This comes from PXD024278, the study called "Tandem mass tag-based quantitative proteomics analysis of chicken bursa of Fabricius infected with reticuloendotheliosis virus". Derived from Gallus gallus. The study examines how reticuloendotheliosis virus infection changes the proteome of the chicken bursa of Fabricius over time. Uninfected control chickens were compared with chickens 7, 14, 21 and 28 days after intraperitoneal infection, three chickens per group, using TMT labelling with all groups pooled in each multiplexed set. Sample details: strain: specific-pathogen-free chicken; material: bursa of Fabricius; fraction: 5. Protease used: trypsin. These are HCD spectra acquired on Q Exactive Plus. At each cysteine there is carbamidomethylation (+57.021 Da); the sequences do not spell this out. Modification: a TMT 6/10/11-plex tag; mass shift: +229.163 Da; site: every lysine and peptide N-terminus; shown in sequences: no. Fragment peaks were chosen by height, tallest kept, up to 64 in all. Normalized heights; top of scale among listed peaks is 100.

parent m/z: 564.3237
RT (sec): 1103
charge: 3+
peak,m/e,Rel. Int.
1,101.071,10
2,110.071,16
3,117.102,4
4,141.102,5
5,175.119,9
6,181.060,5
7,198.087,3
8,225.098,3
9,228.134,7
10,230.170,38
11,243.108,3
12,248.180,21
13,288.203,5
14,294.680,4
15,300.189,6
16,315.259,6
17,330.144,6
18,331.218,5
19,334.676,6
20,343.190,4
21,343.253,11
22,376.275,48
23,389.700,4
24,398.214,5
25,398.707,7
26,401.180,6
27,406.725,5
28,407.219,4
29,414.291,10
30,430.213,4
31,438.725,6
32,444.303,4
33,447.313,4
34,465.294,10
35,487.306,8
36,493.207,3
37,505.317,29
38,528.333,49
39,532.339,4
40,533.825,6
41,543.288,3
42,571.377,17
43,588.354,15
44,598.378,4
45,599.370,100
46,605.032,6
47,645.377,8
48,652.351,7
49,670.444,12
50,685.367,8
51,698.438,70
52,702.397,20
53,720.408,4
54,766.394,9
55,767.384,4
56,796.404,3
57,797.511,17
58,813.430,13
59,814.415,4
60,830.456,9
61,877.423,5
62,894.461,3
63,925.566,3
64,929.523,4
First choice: IANAVVQNM[Oxidation]EK
Estimated confidence: secure
Modified residues: oxidation on M9; Chemical formula: C67[13C]8H129N17[15N]2O22S; Share of listed intensity explained: 70%; Bonds covered: 10 of 10; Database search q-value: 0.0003; From protein: Protein phosphatase 6 regulatory subunit 2 (PPP6R2, A0A8V0XL34); Residues: 481-491; Observed mass: 1689.949 Da; Residues whose order the peaks leave open: none
Assignments: 101.071 immonium Q; 228.134 int. VQ; 230.170 intact tag; 243.108 int. QN; 315.259 a1; 343.253 b1; 376.275 y1; 414.291 b2; 438.725 y5-H2O^2; 487.306 y2-H2O; 505.317 y2; 528.333 b3; 571.377 a4; 588.354 y3-CH4SO; 599.370 b4; 652.351 y3; 670.444 a5; 698.438 b5; 702.397 y4-CH4SO; 766.394 y4; 797.511 b6; 830.456 y5-CH4SO; 877.423 y5-NH3; 894.461 y5; 925.566 b7; 929.523 y6-CH4SO